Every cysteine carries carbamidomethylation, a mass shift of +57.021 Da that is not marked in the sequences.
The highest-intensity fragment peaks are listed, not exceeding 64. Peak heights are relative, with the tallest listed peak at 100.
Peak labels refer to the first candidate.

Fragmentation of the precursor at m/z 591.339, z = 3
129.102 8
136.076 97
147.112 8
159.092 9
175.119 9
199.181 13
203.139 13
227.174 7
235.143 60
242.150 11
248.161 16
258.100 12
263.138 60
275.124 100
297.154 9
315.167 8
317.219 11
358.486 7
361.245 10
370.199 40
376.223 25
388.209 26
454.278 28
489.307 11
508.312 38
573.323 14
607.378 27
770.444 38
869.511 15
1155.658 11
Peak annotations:
* 147.112 = y1 +K
* 248.161 = y2 +T
* 361.245 = y3 +L
* 508.312 = y4 +F
* 607.378 = y5 +V
* 770.444 = y6 +Y
* 869.511 = y7 +V
* 263.138 = b2 +VY
* 376.223 = b3 +L
* 489.307 = b4 +I
* 129.102 = y1-H2O
* 235.143 = a2
* 199.181 = internal LI-CO
* 227.174 = internal LI
* 242.150 = internal IQ
* 136.076 = immonium Y
Best candidate: VYLIQGTQVYVFLTK - almost certain
Modified residues: none
Species: Mus musculus
Neutral mass: 1770.995 Da

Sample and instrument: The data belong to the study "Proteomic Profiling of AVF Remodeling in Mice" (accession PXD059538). Species: Mus musculus. Protease used: trypsin. Instrument = Q Exactive HF.